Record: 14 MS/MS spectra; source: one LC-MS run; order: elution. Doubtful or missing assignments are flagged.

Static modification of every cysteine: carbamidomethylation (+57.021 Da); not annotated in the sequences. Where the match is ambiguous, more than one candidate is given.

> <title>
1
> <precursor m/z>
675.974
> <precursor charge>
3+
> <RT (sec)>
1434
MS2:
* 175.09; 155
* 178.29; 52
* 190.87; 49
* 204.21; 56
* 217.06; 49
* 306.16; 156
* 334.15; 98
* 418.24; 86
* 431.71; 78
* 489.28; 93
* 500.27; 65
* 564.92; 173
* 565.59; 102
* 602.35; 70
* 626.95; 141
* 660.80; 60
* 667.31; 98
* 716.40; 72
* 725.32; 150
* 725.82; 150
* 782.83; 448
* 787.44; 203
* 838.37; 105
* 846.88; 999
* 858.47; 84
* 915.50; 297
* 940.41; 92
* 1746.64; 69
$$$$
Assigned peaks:
y6²⁺ 431.71
y10²⁺ 660.80
y11²⁺ 725.32
y12²⁺ 782.83
y13²⁺ 846.88
y13³⁺ 564.92
y14³⁺ 626.95
b2 334.15
y3-NH3 500.27
y13-NH3²⁺ 838.37
a2 306.16
y11²⁺+i 725.82
Best hit: FWKDENTQDESEWRR (90%)
Further peaks fit a co-eluting peptide: SDSM[Oxidation]GAANLASVGR (2+), giving y4 418.24, y7 716.40, y8 787.44, y9 858.47, y10 915.50

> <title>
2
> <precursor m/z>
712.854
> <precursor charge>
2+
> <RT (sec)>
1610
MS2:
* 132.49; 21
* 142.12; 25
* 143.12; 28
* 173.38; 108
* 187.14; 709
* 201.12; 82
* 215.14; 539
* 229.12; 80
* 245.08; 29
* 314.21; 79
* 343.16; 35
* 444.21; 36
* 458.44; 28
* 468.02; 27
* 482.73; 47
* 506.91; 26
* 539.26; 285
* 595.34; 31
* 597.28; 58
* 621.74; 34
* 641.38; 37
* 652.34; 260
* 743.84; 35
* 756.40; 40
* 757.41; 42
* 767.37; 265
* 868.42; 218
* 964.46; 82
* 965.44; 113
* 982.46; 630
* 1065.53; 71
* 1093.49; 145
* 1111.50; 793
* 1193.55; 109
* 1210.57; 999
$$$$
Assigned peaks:
y5 539.26
y6 652.34
y7 767.37
y8 868.42
y9 982.46
y10 1111.50
y11 1210.57
b2 215.14
b3 314.21
y9-NH3 965.44
y9-H2O²⁺ 482.73
y10-H2O 1093.49
y11-NH3 1193.55
y11-NH3²⁺ 597.28
a2 187.14
int. VE-CO 201.12
int. VE 229.12
int. VEN 343.16
int. VENT 444.21
Best hit: TIVENTDLGSGYR (99%)

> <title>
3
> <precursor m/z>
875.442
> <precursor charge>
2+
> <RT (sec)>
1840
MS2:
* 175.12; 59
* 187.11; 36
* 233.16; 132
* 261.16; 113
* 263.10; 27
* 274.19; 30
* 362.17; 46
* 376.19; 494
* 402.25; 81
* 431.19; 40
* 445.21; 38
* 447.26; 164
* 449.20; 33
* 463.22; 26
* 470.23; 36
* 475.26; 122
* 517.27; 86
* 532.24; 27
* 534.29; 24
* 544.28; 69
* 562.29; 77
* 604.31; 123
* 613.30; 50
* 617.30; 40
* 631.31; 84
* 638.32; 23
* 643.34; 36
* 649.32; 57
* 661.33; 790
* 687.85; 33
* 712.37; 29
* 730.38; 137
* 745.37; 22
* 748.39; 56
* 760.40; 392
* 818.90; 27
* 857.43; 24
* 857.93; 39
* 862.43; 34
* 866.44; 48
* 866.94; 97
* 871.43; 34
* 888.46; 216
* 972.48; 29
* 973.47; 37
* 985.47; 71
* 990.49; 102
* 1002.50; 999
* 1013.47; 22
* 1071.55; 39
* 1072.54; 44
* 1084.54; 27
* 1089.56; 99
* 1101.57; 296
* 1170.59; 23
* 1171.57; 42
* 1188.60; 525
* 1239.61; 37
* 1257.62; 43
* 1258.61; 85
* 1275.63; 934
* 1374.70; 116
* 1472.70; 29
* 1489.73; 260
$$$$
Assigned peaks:
y1 175.12
y2 274.19
y3 402.25
y4 517.27
y5 604.31
y6 661.33
y7 760.40
y8 888.46
y9 1002.50
y10 1101.57
y11 1188.60
y12 1275.63
y12²⁺ 638.32
y13 1374.70
y13²⁺ 687.85
y14 1489.73
y14²⁺ 745.37
y15²⁺ 818.90
b2 261.16
b3 376.19
b4 475.26
b5 562.29
b6 649.32
b7 748.39
b8 862.43
b9 990.49
b10 1089.56
y8-NH3 871.43
y9-NH3 985.47
y10-NH3 1084.54
y11-H2O 1170.59
y11-NH3 1171.57
y12-H2O 1257.62
y12-NH3 1258.61
y14-NH3 1472.70
b5-H2O 544.28
b6-H2O 631.31
b7-H2O 730.38
b9-H2O 972.48
b9-NH3 973.47
b10-H2O 1071.55
b10-NH3 1072.54
a2 233.16
a4 447.26
a5 534.29
prec-H2O²⁺ 866.44
prec-NH3²⁺ 866.94
int. VS 187.11
int. FD 263.10
int. FDV 362.17
int. FDVS 449.20
Best hit: IFDVSSVNQVGSDQVR (99%)

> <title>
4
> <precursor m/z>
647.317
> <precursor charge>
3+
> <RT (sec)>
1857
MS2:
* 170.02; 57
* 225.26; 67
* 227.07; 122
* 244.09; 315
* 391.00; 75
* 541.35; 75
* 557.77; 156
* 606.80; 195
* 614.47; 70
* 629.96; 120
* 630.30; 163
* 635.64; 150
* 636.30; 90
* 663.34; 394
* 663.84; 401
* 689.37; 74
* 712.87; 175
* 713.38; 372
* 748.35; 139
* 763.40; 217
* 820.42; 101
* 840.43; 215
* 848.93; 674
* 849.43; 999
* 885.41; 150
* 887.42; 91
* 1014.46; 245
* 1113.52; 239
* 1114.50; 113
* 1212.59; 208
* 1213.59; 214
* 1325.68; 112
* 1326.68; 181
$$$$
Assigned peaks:
y6 748.35
y7 885.41
y8 1014.46
y9 1113.52
y10 1212.59
y10²⁺ 606.80
y11 1325.68
y11²⁺ 663.34
y12²⁺ 712.87
y13²⁺ 763.40
y14²⁺ 820.42
y15²⁺ 848.93
b2 244.09
y15-NH3²⁺ 840.43
b2-NH3 227.07
y11²⁺+i 663.84
y15²⁺+i 849.43
y10+i 1213.59
y11+i 1326.68
Best hit: DQGNTVIVVEHDEDTIR (99%)

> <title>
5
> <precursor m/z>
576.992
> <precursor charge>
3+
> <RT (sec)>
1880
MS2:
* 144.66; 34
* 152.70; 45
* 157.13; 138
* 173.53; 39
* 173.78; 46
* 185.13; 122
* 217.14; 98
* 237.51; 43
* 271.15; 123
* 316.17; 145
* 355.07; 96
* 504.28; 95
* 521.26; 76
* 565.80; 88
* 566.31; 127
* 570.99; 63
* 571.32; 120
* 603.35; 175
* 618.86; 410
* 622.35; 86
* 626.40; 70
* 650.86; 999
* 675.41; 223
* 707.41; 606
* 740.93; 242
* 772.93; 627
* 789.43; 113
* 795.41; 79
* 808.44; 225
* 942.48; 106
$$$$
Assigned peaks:
y6 626.40
y10²⁺ 565.80
y11²⁺ 622.35
y12²⁺ 650.86
y13²⁺ 707.41
y14²⁺ 772.93
y15²⁺ 808.44
b2 185.13
b3 316.17
y12-CH4SO²⁺ 618.86
y13-CH4SO²⁺ 675.41
y14-CH4SO²⁺ 740.93
a2 157.13
prec-H2O³⁺ 570.99
prec-NH3³⁺ 571.32
Best hit: LAMLGLNSM[Oxidation]RPIVAAR (90%)

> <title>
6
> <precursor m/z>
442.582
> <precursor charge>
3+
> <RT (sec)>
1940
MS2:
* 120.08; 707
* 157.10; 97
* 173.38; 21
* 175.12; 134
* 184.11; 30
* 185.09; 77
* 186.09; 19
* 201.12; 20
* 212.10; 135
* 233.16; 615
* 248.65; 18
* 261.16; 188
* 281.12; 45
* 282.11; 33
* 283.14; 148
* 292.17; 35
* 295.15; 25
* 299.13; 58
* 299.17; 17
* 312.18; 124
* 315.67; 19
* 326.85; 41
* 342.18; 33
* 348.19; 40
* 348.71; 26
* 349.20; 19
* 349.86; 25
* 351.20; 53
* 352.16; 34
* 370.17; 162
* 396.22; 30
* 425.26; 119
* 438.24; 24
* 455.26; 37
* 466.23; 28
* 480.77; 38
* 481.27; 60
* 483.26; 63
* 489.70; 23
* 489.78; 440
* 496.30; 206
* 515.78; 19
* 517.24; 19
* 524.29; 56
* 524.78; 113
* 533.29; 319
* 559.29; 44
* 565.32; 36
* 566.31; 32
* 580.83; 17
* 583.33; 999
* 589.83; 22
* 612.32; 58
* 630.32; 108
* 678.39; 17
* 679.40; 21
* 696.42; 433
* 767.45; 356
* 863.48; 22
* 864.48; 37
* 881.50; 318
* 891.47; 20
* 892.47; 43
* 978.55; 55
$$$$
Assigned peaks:
y1 175.12
y2 312.18
y3 425.26
y4 496.30
y4²⁺ 248.65
y5 583.33
y5²⁺ 292.17
y6 696.42
y6²⁺ 348.71
y7 767.45
y8 881.50
y9 978.55
y9²⁺ 489.78
y9³⁺ 326.85
y10²⁺ 533.29
y11²⁺ 589.83
b2 261.16
b3 348.19
b5 559.29
b6 630.32
y2-NH3 295.15
y5-H2O 565.32
y8-H2O 863.48
y9-H2O²⁺ 480.77
y9-NH3²⁺ 481.27
y10-H2O²⁺ 524.29
y10-NH3²⁺ 524.78
y11-H2O²⁺ 580.83
b6-H2O 612.32
a2 233.16
int. SP-CO 157.10
int. PN-CO 184.11
int. SP 185.09
int. NA 186.09
int. LS 201.12
int. PN 212.10
int. SPN-H2O 281.12
int. PNA 283.14
int. SPN 299.13
int. NAL 299.17
int. SPNA 370.17
int. PNAL 396.22
int. PNALS 483.26
immonium F 120.08
Best hit: FLSPNALSALHR (99%)

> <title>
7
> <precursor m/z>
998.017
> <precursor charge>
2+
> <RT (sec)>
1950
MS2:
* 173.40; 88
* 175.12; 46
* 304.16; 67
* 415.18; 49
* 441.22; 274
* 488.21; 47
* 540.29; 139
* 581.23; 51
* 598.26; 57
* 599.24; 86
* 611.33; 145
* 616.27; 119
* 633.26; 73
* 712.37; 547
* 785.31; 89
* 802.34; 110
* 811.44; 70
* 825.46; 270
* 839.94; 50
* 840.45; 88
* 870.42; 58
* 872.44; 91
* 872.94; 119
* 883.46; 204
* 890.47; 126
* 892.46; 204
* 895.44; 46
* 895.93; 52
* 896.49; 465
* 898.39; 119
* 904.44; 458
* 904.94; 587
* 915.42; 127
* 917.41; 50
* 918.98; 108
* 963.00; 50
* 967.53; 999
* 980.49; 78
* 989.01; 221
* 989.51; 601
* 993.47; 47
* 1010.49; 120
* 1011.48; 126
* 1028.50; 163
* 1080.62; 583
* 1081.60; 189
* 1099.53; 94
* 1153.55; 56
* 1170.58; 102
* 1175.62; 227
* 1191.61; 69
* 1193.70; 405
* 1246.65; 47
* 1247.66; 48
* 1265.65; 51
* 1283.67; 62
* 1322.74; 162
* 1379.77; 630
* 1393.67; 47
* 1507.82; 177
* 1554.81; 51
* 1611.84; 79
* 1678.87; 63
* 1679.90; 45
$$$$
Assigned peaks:
y1 175.12
y2 304.16
y3 441.22
y4 540.29
y5 611.33
y6 712.37
y7 825.46
y8 896.49
y9 967.53
y10 1080.62
y11 1193.70
y12 1322.74
y13 1379.77
y14 1507.82
y15²⁺ 811.44
y16²⁺ 839.94
y17²⁺ 883.46
y18²⁺ 918.98
b6 488.21
b7 616.27
b9 802.34
b10 915.42
b11 1028.50
b12 1099.53
b13 1170.58
b14 1283.67
b17 1554.81
b7-H2O 598.26
b7-NH3 599.24
b9-NH3 785.31
b10-NH3 898.39
b11-H2O 1010.49
b11-NH3 1011.48
b13-NH3 1153.55
b14-H2O 1265.65
prec-H2O²⁺ 989.01
prec-NH3²⁺ 989.51
y16²⁺+i 840.45
Best hit: ASASGNQGELIAAITAVHER (99%)

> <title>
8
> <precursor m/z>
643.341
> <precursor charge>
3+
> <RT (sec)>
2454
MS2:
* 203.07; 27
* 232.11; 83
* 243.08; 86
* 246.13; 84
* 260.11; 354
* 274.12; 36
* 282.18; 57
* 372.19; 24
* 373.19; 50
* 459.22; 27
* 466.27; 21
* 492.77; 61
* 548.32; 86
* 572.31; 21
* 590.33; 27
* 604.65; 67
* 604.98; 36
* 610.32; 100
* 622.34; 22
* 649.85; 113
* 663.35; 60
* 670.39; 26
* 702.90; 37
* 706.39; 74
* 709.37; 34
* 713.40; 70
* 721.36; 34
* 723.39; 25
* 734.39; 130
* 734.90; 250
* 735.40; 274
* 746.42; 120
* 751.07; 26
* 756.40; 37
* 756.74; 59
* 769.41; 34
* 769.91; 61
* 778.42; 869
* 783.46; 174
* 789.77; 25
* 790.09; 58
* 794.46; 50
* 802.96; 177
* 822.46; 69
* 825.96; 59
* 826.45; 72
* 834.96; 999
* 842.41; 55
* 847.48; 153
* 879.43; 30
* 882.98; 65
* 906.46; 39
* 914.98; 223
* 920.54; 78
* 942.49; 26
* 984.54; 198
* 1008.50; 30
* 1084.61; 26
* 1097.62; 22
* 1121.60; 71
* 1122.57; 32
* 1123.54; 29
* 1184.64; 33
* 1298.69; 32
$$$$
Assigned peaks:
y4 548.32
y5 663.35
y6 734.39
y7 847.48
y8 984.54
y8²⁺ 492.77
y9 1097.62
y10 1184.64
y11 1298.69
y11²⁺ 649.85
y12²⁺ 706.39
y13²⁺ 734.90
y14²⁺ 778.42
y15²⁺ 834.96
y16²⁺ 914.98
y16³⁺ 610.32
b2 260.11
b3 373.19
y6-CH4SO 670.39
y8-CH4SO 920.54
y13-CH4SO²⁺ 702.90
y14-CH4SO²⁺ 746.42
y14-H2O²⁺ 769.41
y14-NH3²⁺ 769.91
y15-CH4SO²⁺ 802.96
y15-H2O²⁺ 825.96
y15-NH3²⁺ 826.45
y16-CH4SO²⁺ 882.98
y16-NH3²⁺ 906.46
a2 232.11
int. CL-CO 246.13
int. CL 274.12
int. SGLN 372.19
y13²⁺+i 735.40
Best hit: VCLSGLNSLHLADLM[Oxidation]IR (99%)

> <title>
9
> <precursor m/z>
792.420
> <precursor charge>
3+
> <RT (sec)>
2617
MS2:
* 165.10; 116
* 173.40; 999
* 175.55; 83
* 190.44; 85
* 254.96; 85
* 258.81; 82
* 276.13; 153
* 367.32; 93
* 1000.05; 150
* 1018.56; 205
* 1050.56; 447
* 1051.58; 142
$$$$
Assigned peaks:
y19²⁺ 1000.05
b2 276.13
b20²⁺ 1050.56
Best hit: FQTGELAGHALGNLM[Oxidation]LFGLLEK (60%)

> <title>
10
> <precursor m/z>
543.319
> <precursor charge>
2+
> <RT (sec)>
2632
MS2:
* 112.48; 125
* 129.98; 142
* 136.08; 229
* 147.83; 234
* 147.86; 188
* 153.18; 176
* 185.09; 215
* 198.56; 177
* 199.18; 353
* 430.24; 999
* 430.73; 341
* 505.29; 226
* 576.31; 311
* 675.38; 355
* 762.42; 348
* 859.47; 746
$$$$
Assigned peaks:
y6 576.31
y7 675.38
y8 762.42
y9 859.47
y9²⁺ 430.24
a2 199.18
int. PS 185.09
Best hit: LIPSVGGSSIR (90%)

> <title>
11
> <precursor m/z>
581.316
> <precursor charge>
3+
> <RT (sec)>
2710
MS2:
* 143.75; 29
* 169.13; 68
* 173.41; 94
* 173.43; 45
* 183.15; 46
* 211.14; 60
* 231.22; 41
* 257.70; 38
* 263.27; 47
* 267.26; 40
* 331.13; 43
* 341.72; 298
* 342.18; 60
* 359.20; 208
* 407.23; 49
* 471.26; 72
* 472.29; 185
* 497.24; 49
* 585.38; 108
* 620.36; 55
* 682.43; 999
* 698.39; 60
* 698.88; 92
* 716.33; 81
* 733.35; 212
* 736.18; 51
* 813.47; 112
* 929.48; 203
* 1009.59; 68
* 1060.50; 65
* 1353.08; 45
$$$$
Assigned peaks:
y3 359.20
y4 472.29
y5 585.38
y6 682.43
y6²⁺ 341.72
y7 813.47
y7²⁺ 407.23
y9 1009.59
b7 733.35
b9 929.48
y3-NH3 342.18
b5-H2O 497.24
b7-NH3 716.33
int. PL-CO 183.15
int. PL 211.14
int. SQD 331.13
Best hit: ALSQDFAPVMPLLPSR (90%)

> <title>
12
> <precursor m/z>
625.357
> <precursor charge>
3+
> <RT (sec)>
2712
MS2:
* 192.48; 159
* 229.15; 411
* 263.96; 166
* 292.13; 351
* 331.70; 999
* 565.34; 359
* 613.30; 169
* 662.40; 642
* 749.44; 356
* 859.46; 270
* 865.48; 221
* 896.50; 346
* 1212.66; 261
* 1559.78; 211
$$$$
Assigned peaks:
y5 565.34
y6 662.40
y6²⁺ 331.70
y7 749.44
y8 896.50
b7 865.48
b10 1212.66
Best hit: SKFLLFELFSPPVPPR (90%)

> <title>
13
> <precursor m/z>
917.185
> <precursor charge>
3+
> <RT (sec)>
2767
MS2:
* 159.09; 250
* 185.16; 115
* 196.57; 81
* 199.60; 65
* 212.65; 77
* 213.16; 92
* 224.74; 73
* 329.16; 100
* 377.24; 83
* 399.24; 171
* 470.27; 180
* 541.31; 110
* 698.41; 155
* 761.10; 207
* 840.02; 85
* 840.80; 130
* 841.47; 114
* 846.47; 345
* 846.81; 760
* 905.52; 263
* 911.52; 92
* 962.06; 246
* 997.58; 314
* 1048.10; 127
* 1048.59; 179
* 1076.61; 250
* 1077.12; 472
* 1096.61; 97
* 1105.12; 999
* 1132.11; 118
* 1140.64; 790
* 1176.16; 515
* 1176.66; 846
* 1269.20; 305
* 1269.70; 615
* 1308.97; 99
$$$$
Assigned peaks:
y6 698.41
y16²⁺ 905.52
y17²⁺ 962.06
y18²⁺ 997.58
y19²⁺ 1048.10
y20²⁺ 1076.61
y21²⁺ 1105.12
y22²⁺ 1140.64
y23²⁺ 1176.16
y24²⁺ 1269.20
y24³⁺ 846.47
b2 213.16
b3 399.24
b4 470.27
b5 541.31
y21-NH3²⁺ 1096.61
y22-NH3²⁺ 1132.11
a2 185.16
prec-NH3³⁺ 911.52
int. WAA 329.16
immonium W 159.09
y24³⁺+i 846.81
y19²⁺+i 1048.59
y20²⁺+i 1077.12
y23²⁺+i 1176.66
y24²⁺+i 1269.70
Best hit: VLWAAGGTAIAEGISHYILKPLIAER (90%)

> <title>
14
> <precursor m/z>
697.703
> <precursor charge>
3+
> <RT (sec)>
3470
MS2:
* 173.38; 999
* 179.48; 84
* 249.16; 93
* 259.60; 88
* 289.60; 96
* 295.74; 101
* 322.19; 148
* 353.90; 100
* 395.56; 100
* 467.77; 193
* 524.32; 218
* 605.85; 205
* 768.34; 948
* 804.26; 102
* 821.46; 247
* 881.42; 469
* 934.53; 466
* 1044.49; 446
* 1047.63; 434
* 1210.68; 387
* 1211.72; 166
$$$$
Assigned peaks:
y2 322.19
y6 768.34
y7 881.42
y8 1044.49
b7 821.46
b8 934.53
b8²⁺ 467.77
b9 1047.63
b9²⁺ 524.32
b10 1210.68
b10²⁺ 605.85
Best hit: LPRPVEELLYIAMEDFR (90%)

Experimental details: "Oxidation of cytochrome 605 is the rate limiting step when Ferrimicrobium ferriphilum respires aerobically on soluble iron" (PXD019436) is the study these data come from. Sample from Ferrimicrobium acidiphilum DSM 19497. The study asks which respiratory proteins let the acidophilic actinobacterium Ferrimicrobium acidiphilum oxidise extracellular ferrous iron, combining in situ absorbance kinetics on intact cells with genomic and proteomic analysis. For the proteome, a single cell pellet was digested and fractionated offline into 12 fractions, each analysed by LC-MS/MS. Experimental condition: strain: DSM 19497; material: cells. The proteins underwent trypsin digestion. The instrument in this experiment was Orbitrap Fusion; ions were fragmented by HCD.